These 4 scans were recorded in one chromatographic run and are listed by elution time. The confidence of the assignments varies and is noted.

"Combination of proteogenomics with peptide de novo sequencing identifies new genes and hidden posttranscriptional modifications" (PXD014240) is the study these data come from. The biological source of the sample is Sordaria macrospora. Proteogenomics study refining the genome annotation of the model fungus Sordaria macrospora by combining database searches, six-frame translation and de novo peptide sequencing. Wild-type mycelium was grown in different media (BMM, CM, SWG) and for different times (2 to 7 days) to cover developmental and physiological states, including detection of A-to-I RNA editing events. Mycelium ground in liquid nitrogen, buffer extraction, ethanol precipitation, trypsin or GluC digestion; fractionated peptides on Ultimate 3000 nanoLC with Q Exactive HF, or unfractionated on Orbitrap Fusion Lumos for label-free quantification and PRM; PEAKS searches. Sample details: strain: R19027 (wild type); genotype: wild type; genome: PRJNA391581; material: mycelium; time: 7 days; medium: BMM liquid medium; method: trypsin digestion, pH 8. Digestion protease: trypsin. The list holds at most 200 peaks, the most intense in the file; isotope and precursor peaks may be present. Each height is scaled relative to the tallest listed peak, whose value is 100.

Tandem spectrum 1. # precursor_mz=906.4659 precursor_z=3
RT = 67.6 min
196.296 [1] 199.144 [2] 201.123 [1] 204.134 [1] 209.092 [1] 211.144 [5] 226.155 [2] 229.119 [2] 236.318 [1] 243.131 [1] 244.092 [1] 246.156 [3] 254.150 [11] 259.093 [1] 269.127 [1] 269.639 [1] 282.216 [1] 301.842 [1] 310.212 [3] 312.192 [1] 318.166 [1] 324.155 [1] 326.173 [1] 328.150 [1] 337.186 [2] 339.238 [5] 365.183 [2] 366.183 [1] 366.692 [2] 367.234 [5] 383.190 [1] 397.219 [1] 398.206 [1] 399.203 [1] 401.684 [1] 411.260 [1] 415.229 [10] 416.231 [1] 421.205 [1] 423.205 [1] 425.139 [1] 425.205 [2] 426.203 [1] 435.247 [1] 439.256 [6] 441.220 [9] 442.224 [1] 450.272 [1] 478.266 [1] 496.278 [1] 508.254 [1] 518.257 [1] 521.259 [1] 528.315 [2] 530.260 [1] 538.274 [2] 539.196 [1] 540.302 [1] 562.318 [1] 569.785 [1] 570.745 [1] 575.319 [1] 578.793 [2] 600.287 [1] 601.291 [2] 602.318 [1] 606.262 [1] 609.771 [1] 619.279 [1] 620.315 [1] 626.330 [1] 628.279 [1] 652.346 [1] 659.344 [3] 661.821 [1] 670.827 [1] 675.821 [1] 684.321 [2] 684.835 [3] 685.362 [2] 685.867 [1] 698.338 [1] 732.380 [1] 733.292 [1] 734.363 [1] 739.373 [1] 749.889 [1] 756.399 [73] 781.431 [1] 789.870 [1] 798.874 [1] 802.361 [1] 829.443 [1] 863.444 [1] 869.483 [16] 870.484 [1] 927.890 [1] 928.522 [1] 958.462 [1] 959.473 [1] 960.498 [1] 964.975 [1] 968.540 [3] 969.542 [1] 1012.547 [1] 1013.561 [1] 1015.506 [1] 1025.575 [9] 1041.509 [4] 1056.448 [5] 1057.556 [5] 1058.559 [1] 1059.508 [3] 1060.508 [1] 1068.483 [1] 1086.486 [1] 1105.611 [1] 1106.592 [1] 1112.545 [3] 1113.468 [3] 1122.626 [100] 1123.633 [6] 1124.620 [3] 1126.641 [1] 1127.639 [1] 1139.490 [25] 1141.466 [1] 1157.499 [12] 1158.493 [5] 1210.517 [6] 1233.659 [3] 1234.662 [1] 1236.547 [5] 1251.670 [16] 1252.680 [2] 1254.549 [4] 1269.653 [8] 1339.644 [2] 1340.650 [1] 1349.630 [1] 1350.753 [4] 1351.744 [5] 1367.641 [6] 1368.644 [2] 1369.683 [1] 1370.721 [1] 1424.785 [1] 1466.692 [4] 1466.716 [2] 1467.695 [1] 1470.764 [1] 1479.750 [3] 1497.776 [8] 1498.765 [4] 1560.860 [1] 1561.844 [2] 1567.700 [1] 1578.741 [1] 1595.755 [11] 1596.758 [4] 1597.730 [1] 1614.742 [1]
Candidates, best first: {"ASRGS(ph)PPPPETPIVEPGVIPGGGIEAR": 0.75, "AS(ph)RGSPPPPETPIVEPGVIPGGGIEAR": 0.10}
The peaks do not settle the modification site.
Ion assignments under the best match: [(1122.626, "y12+"), (756.399, "y8+"), (1139.490, "b11-H2O+"), (1251.670, "y13+"), (869.483, "y9+"), (1157.499, "b11+"), (1595.755, "b15+"), (254.150, "internal-PGV"), (1025.575, "y11+"), (441.220, "b5-H3PO4+"), (1497.776, "b15-H3PO4+"), (1269.653, "b13-H3PO4+"), (1367.641, "b13+"), (1123.633, "y12+ 13C"), (439.256, "internal-PIVE"), (367.234, "internal-PGVI"), (211.144, "internal-PI"), (1236.547, "b12-H2O+"), (1056.448, "b10+"), (1158.493, "b11+ 13C"), (1254.549, "b12+"), (1350.753, "y14+"), (1596.758, "b15+ 13C"), (246.156, "y2+"), (1059.508, "b11-H3PO4+"), (310.212, "internal-PIV"), (968.540, "y10+"), (659.344, "y7+"), (1233.659, "y13-H2O+"), (1339.644, "a13+"), (1252.680, "y13+ 13C"), (684.321, "b13++"), (1466.716, "b14+"), (538.274, "b6-H3PO4+"), (578.793, "b12-H3PO4++"), (425.205, "internal-PPET"), (229.119, "internal-VE"), (1368.644, "b13+ 13C"), (366.692, "b8-H3PO4++"), (539.196, "b5+"), (411.260, "internal-TPIV"), (1349.630, "b13-H2O+"), (732.380, "b8-H3PO4+"), (958.462, "b10-H3PO4+"), (328.150, "internal-PET"), (739.373, "y8-NH3+"), (1105.611, "y12-NH3+"), (518.257, "internal-PPPPE"), (602.318, "y6+"), (1560.860, "y16+"), (969.542, "y10+ 13C"), (789.870, "b15-NH3++"), (318.166, "b7-H3PO4++"), (626.330, "y13++"), (530.260, "b11-H3PO4++"), (1060.508, "b11-H3PO4+ 13C"), (326.173, "internal-VEP"), (1234.662, "y13-H2O+ 13C"), (383.190, "internal-VEPG"), (312.192, "internal-TPI"), (421.205, "internal-PPPE"), (1340.650, "a13+ 13C"), (435.247, "y9++"), (324.155, "internal-PPE"), (570.745, "b11-NH3++"), (870.484, "y9+ 13C"), (201.123, "internal-VE-CO"), (269.639, "b6-H3PO4++"), (442.224, "b5-H3PO4+ 13C"), (959.473, "b10-H3PO4+ 13C")]

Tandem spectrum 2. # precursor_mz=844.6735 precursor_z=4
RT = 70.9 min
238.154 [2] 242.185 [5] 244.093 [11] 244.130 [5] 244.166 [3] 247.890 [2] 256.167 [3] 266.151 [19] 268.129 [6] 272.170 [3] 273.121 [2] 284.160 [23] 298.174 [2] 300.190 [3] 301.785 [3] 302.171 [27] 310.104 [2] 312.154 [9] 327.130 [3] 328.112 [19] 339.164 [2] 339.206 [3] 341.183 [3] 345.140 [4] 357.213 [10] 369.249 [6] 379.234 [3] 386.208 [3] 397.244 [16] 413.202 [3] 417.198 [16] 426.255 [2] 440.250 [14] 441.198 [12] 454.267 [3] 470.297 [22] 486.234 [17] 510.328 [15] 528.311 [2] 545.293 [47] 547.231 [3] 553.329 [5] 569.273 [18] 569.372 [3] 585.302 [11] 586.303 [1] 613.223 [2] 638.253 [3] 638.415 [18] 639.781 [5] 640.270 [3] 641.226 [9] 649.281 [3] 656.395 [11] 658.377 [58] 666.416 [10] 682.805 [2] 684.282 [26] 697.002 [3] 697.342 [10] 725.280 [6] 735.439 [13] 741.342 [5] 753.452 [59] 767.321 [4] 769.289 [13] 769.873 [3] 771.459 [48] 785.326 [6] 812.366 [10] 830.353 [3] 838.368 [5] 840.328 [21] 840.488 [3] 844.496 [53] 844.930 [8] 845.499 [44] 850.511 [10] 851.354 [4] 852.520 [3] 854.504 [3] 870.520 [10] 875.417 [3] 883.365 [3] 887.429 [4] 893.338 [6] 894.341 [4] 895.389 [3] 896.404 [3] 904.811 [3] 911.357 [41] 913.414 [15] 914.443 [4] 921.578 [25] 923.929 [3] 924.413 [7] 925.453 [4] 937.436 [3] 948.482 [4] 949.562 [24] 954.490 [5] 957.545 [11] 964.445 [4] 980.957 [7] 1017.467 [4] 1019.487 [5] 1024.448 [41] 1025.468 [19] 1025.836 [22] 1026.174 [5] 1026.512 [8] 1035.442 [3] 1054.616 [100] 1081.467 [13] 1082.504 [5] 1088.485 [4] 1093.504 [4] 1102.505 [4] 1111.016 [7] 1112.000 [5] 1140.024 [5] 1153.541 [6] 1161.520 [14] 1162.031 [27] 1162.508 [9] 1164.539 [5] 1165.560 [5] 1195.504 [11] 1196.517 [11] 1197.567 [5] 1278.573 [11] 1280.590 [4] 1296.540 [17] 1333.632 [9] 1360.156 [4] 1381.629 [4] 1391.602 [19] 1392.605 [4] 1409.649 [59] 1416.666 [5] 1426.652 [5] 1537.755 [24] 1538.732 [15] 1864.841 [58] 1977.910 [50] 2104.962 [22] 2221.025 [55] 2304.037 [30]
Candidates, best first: {"WSDDHQAALGNTLKPDDLQDTPSVLLKDPVS": 0.99}
Ion assignments: [(1054.616, "y10+"), (753.452, "y7-H2O+"), (1409.649, "b13+"), (1864.841, "b17+"), (658.377, "y6+"), (2221.025, "b20+"), (1977.910, "b18+"), (771.459, "y7+"), (545.293, "y5+"), (911.357, "b8+"), (1024.448, "b9+"), (2304.037, "b21-H2O+"), (1162.031, "b21++ 13C"), (302.171, "y3+"), (684.282, "internal-PDDLQD"), (1537.755, "b14+"), (284.160, "y3-H2O+"), (470.297, "internal-LLKD"), (840.328, "b7+"), (328.112, "internal-PDD"), (1296.540, "b12+"), (417.198, "y4+"), (397.244, "internal-PSVL"), (510.328, "internal-PSVLL"), (1161.520, "b21++"), (440.250, "internal-KDPV"), (1081.467, "b10+"), (769.289, "b6+"), (441.198, "internal-PDDL"), (1278.573, "b12-H2O+"), (1195.504, "b11+"), (957.545, "y9+"), (244.093, "internal-QD"), (1196.517, "b11+ 13C"), (870.520, "y8+"), (357.213, "internal-LKD"), (312.154, "internal-DPV"), (641.226, "b5+"), (924.413, "b17-NH3++"), (980.957, "b18-NH3++"), (1111.016, "b20++"), (893.338, "b8-H2O+"), (639.781, "b12-H2O++"), (244.130, "internal-KD"), (242.185, "internal-LK"), (345.140, "internal-QDT"), (1102.505, "b20-NH3++"), (894.341, "b8-H2O+ 13C"), (883.365, "a8+"), (256.167, "internal-AAL"), (341.183, "internal-KPD"), (852.520, "y8-H2O+"), (640.270, "b12-NH3++"), (454.267, "internal-LKPD"), (327.130, "internal-QDT-H2O"), (875.417, "b16++"), (300.190, "internal-SVL"), (923.929, "b17-H2O++"), (273.121, "internal-GNT")]

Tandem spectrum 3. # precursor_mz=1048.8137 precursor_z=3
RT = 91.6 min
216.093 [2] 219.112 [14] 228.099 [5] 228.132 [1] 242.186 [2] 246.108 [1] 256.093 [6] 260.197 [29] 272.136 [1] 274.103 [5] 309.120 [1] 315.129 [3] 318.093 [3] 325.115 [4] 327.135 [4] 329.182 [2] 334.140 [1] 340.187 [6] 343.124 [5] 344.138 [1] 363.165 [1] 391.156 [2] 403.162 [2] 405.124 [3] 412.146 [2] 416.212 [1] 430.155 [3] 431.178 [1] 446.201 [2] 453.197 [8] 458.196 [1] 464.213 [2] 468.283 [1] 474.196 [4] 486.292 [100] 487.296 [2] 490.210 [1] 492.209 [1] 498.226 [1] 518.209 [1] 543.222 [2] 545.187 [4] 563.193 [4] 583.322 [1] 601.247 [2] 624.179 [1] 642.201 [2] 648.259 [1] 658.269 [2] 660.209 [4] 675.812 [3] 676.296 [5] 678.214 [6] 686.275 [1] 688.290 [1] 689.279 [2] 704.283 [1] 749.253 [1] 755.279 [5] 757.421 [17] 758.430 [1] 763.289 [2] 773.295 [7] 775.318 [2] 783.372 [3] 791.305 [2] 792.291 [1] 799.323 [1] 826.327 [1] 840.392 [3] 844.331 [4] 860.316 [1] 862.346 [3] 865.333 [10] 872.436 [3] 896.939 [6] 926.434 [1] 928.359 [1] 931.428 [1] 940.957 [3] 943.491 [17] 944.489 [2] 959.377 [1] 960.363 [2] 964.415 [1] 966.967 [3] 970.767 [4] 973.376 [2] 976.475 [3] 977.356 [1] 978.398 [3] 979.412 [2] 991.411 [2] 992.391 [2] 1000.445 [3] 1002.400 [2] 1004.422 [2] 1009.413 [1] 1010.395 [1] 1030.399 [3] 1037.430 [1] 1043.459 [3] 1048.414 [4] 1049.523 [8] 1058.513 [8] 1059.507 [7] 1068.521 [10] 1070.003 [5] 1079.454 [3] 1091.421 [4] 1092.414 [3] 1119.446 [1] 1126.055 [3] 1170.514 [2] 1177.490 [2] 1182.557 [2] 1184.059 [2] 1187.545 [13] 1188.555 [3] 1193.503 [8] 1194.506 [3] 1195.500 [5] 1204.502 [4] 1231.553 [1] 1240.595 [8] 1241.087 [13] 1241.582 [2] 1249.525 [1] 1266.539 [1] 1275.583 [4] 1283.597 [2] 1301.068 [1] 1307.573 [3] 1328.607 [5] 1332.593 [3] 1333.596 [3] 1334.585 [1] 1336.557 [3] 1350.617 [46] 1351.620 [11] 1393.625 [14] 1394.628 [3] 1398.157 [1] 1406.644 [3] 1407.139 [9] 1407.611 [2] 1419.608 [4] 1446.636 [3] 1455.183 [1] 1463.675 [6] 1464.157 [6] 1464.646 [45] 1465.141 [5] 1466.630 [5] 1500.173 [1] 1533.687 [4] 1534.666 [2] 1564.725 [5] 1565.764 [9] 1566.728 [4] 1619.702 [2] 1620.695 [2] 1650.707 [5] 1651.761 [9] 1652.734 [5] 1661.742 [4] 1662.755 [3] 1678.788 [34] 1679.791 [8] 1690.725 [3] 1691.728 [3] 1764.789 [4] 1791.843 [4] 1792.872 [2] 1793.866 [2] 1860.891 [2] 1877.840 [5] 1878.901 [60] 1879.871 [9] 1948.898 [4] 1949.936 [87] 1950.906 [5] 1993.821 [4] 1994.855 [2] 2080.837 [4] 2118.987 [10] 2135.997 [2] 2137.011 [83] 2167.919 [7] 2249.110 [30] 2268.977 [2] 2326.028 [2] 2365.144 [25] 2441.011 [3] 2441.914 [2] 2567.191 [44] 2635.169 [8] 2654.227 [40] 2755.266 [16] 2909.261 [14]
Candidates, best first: {"FAN(deam)GTSSDDLWASINTIYEDADRDPELK": 0.60, "something unlisted": 0.40}
Ion assignments: [(486.292, "y4+"), (1949.936, "y17+"), (1878.901, "y16+"), (1350.617, "y11+"), (1678.788, "y14+"), (2249.110, "y19+"), (260.197, "y2+"), (943.491, "y8+"), (757.421, "y6+"), (219.112, "b2+"), (2909.261, "y26-NH3+"), (1187.545, "y10+"), (1351.620, "y11+ 13C"), (2118.987, "y18-NH3+"), (1068.521, "y18++"), (1058.513, "y9+"), (1679.791, "y14+ 13C"), (2635.169, "y23-H2O+"), (256.093, "internal-N(deam)GT-H2O"), (1463.675, "y12+"), (340.187, "internal-PEL"), (274.103, "internal-N(deam)GT"), (1564.725, "y13+"), (228.099, "internal-GTS-H2O"), (1466.630, "b14+"), (1195.500, "b11+"), (474.196, "b5-H2O+"), (1791.843, "y15+"), (1661.742, "y14-NH3+"), (405.124, "internal-SSDD"), (1333.596, "y11-NH3+"), (966.967, "y17-NH3++"), (1332.593, "y11-H2O+"), (1662.755, "y14-NH3+ 13C"), (318.093, "internal-SDD"), (1336.557, "b13-NH3+"), (675.812, "y11++"), (1188.555, "y10+ 13C"), (872.436, "y7+"), (1177.490, "b11-H2O+"), (391.156, "b4+"), (1283.597, "y22++"), (2135.997, "y18+"), (487.296, "y4+ 13C"), (992.391, "b10-NH3+"), (944.489, "y8+ 13C"), (1860.891, "y16-H2O+"), (763.289, "b8-H2O+"), (1182.557, "y20++"), (242.186, "y2-H2O+"), (329.182, "internal-INT"), (464.213, "a5+"), (991.411, "b10-H2O+"), (1170.514, "y10-NH3+"), (648.259, "b7-H2O+"), (458.196, "internal-DADR"), (431.178, "internal-SDDL"), (246.108, "internal-GTS"), (334.140, "b3+"), (492.209, "b5+"), (468.283, "y4-H2O+"), (1231.553, "y21-NH3++"), (272.136, "internal-DR"), (758.430, "y6+ 13C"), (416.212, "internal-SINT"), (363.165, "a4+"), (228.132, "internal-IN"), (1266.539, "b12+"), (498.226, "internal-RDPE"), (1009.413, "b10+"), (931.428, "y16-NH3++")]

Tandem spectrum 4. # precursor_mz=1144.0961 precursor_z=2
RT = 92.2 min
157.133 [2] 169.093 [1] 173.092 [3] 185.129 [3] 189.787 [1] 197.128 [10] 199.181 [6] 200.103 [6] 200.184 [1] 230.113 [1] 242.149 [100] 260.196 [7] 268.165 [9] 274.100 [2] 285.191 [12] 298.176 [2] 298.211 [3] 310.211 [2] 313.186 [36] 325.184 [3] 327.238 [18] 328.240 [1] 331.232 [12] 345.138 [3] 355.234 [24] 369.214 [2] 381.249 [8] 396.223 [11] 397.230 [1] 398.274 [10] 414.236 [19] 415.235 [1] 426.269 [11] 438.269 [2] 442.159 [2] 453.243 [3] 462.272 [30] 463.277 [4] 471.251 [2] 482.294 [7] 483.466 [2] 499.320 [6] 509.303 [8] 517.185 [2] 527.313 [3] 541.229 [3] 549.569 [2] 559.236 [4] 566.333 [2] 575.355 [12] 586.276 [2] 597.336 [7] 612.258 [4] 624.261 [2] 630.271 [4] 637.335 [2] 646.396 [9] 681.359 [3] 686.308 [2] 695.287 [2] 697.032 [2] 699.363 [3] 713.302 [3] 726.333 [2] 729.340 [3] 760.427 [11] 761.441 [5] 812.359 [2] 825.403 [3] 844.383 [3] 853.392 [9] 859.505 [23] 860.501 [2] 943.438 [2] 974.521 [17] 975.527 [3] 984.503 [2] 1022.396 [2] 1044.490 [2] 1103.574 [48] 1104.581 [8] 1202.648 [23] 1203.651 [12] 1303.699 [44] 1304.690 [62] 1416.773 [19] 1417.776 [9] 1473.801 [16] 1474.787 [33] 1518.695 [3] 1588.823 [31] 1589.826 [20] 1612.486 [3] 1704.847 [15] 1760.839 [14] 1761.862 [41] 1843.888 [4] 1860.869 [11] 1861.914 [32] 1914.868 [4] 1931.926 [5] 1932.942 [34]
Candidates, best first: {"GALIATGDN(deam)GITVEDVNAIMAIK": 0.98}
Ion assignments: [(242.149, "b3+"), (1103.574, "y10+"), (1303.699, "y12+"), (1932.942, "y19+"), (1861.914, "y18+"), (1588.823, "y15+"), (462.272, "y4+"), (355.234, "b4+"), (1202.648, "y11+"), (859.505, "y8+"), (1589.826, "y15+ 13C"), (1416.773, "y13+"), (327.238, "a4+"), (974.521, "y9+"), (1473.801, "y14+"), (1760.839, "y17+"), (575.355, "y5+"), (1203.651, "y11+ 13C"), (331.232, "y3+"), (760.427, "y7+"), (426.269, "b5+"), (398.274, "a5+"), (853.392, "b10-H2O+"), (1417.776, "y13+ 13C"), (646.396, "y6+"), (509.303, "b6-H2O+"), (1104.581, "y10+ 13C"), (260.196, "y2+"), (499.320, "a6+"), (1843.888, "y18-H2O+"), (463.277, "y4+ 13C"), (298.211, "internal-ALI"), (975.527, "y9+ 13C"), (345.138, "internal-ATGD"), (173.092, "internal-AT"), (527.313, "b6+"), (185.129, "internal-AL"), (681.359, "b8-H2O+"), (699.363, "b8+"), (984.503, "b11+"), (157.133, "internal-AL-CO"), (860.501, "y8+ 13C"), (566.333, "b7-H2O+"), (230.113, "internal-ATG"), (328.240, "a4+ 13C")]